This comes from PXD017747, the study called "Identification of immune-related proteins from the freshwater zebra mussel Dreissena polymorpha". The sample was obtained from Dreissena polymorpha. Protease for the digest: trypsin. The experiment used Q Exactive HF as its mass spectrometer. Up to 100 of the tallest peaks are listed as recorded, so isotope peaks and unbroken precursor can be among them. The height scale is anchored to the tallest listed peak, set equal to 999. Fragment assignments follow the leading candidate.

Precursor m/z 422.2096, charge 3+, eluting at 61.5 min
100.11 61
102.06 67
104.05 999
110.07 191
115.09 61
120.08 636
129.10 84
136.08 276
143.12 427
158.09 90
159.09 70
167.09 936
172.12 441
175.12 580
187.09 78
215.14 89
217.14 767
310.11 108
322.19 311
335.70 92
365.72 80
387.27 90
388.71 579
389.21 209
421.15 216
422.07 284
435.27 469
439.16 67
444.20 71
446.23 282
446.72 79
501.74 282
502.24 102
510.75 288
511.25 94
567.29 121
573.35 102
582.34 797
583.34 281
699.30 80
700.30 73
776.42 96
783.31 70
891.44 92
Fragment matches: 102.06 imm. E, 104.05 imm. M, 110.07 imm. H, 120.08 imm. F, 158.09 y1-17, 175.12 y1, 217.14 a2, 310.11 int DH[Carbamidomethyl], 322.19 y2, 388.71 y5^2, 389.21 y5^2+i, 421.15 int EDH[Carbamidomethyl]-18, 435.27 y3, 439.16 int EDH[Carbamidomethyl], 446.23 y6^2, 501.74 y7-18^2, 502.24 y7-18^2+i, 510.75 y7^2, 511.25 y7^2+i, 567.29 y8^2, 582.34 y4, 583.34 y4+i, 776.42 y5, 891.44 y6
Potential peptides:
* MIEDH[Carbamidomethyl]FLFR | probable, 90%
Calculated monoisotopic mass: 1263.6070 Da
Precursor mass error: -0.0 ppm
Share of listed intensity explained: 69%
Protein: Arginine kinase (DPMN_045310, A0A9D4I1A3)
Taxon: Dreissena polymorpha
Residues whose order the peaks leave open: none